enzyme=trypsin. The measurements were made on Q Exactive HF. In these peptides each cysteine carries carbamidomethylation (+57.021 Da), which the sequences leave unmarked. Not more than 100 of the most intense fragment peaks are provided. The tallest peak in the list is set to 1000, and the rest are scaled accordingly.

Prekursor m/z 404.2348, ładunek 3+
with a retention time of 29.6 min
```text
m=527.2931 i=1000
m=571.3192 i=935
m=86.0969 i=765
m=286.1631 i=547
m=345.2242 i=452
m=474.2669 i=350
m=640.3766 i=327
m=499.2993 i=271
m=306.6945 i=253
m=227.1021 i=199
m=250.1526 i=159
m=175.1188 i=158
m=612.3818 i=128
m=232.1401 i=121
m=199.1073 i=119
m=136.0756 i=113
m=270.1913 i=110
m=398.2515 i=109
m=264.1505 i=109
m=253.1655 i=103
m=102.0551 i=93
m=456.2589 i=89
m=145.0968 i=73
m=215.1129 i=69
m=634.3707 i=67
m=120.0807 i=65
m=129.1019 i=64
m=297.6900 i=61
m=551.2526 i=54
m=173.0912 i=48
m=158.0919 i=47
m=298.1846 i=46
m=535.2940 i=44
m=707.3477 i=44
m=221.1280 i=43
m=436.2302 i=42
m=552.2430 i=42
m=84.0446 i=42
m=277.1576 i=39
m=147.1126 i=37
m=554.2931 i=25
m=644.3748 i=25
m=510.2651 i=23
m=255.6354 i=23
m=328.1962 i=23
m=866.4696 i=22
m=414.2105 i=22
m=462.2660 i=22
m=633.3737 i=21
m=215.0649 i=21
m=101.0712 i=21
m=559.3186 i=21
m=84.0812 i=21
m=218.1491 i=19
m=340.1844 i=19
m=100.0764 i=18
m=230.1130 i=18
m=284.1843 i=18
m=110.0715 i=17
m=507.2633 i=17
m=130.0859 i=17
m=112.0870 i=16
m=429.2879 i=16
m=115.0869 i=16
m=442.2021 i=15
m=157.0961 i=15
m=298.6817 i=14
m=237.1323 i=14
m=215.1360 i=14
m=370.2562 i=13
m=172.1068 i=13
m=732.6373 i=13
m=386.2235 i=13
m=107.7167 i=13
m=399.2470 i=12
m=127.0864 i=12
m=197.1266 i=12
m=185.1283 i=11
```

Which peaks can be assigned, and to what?
175.1188 is y1, 232.1401 is y2, 345.2242 is y3, 474.2669 is y4, 571.3192 is y5, 286.1631 is y5²⁺, 270.1913 is b2, 398.2515 is b3, 527.2931 is b4, 264.1505 is b4²⁺, 640.3766 is b5, 866.4696 is b7, 158.0919 is y1-NH3, 215.1129 is y2-NH3, 328.1962 is y3-NH3, 456.2589 is y4-H2O, 554.2931 is y5-NH3, 277.1576 is y5-H2O²⁺, 253.1655 is b2-NH3, 127.0864 is b2-NH3²⁺, 510.2651 is b4-NH3, 255.6354 is b4-NH3²⁺, 370.2562 is a3, 499.2993 is a4, 612.3818 is a5, 199.1073 is internal PE-CO, 227.1021 is internal PE, 340.1844 is internal ELP, 414.2105 is internal RQE, 84.0446 is imm E-H2O, 86.0969 is imm L/I, 101.0712 is imm Q, 102.0551 is imm E, 112.0870 is imm R-NH3

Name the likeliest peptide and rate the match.
LRQELPEIGR
Estimated probability: 99%